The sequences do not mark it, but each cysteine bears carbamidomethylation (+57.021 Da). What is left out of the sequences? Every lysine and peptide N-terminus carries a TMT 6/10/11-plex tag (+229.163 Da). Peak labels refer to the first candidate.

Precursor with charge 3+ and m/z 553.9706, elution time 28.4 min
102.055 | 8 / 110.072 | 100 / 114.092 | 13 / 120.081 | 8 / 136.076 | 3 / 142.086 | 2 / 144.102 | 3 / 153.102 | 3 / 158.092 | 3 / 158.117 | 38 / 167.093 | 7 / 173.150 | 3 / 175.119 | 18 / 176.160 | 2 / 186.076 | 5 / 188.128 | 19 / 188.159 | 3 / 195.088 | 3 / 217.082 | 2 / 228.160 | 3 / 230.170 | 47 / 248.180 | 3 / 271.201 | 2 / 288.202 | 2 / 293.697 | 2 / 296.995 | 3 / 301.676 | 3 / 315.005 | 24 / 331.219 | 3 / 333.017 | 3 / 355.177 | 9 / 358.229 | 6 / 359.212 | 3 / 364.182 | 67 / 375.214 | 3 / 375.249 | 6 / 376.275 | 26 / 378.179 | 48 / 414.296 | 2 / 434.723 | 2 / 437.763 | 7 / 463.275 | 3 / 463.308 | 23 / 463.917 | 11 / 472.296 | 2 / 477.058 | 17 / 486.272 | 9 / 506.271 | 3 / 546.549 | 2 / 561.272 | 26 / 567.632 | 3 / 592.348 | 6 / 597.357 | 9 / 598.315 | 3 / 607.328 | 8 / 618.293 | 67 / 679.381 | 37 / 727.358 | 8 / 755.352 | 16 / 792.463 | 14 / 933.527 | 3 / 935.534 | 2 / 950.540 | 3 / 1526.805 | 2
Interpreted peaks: y1 +K at 376.275, y2 +S at 463.308, y3 +E at 592.348, y4 +S at 679.381, y5 +I at 792.463, b1 +E at 359.212, b3 +SN[+0.9840] at 561.272, b4 +G at 618.293, b5 +H at 755.352, b5++ at 378.179, b6++ +L at 434.723, a1 at 331.219, a5 at 727.358, internal GH-CO at 167.093, internal GH at 195.088, internal SE at 217.082, immonium E at 102.055, immonium H at 110.072, cleaved tag at 230.170
Best match: ESN[+0.9840]GHLISESK, probability 98%
Modifications: deamidation on N3
Theoretical neutral mass: 1658.8881 Da
Share of listed intensity explained: 56%
Cleavages seen: 9 of 10
From protein: Starch-binding domain-containing protein 1 (Stbd1, Q8C7E7)
Residues: 81-91
Protein's organism: Mus musculus
Residues the ladder does not order: S2-N3

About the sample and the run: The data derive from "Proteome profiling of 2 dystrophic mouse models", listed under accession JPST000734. The sample was obtained from Mus musculus. The sample: strain: C57BL/6 background; material: tibialis anterior muscle; health: mixed: healthy and Duchenne muscular dystrophy models; multiplexed genotypes: wild type, mdx, mdx52 (3 mice each); fraction: IEF fraction 56. Protease: trypsin. For these measurements the instrument was Q Exactive and fragmentation was done by HCD.